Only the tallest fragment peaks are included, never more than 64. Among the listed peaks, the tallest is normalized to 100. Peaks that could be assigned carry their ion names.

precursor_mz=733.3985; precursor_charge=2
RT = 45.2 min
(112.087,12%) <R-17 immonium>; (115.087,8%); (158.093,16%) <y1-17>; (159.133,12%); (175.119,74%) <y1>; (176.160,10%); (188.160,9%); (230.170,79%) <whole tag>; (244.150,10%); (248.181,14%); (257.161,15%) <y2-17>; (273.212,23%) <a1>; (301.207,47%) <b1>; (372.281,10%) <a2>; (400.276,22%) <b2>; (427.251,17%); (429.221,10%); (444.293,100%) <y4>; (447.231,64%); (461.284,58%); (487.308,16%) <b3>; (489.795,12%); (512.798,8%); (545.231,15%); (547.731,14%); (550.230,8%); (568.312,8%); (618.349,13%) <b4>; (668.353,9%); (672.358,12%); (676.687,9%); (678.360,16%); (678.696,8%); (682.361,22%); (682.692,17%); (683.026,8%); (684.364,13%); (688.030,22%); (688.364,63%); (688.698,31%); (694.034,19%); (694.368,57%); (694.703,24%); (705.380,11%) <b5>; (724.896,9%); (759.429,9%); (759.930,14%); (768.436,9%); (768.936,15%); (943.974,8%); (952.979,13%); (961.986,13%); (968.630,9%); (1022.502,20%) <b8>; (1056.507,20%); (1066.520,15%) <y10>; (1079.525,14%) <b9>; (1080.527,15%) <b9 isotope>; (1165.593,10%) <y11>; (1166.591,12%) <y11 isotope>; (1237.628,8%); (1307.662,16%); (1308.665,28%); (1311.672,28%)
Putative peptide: (tmt)-AVSMSTTDGLVR, confident, 99%
Modifications: a TMT 6/10/11-plex tag on the N-terminus
Chemical formula: C58[13C]4H109N16[15N]O21S
Precursor error: +1.0 ppm
Intensity explained: 39%
Backbone bonds with an ion: 8 of 11
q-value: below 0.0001
From protein: ATP synthase subunit beta (atpD, Q31KS4)
Protein positions: 66-77
Taxon: Synechococcus elongatus
Measured neutral mass: 1464.782 Da
Order taken from the database: T6-D8, L10-V11

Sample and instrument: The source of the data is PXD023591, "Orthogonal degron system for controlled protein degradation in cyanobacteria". The sample comes from Synechococcus elongatus PCC 7942 = FACHB-805. Sample details: strain: PCC 7942; method: TMT labelling, nanoLC-MS/MS Q Exactive HF-X, HCD DDA; mixed conditions: uninduced, 2 h induced, 4 h induced degron system (3 replicates each). Protease used: trypsin.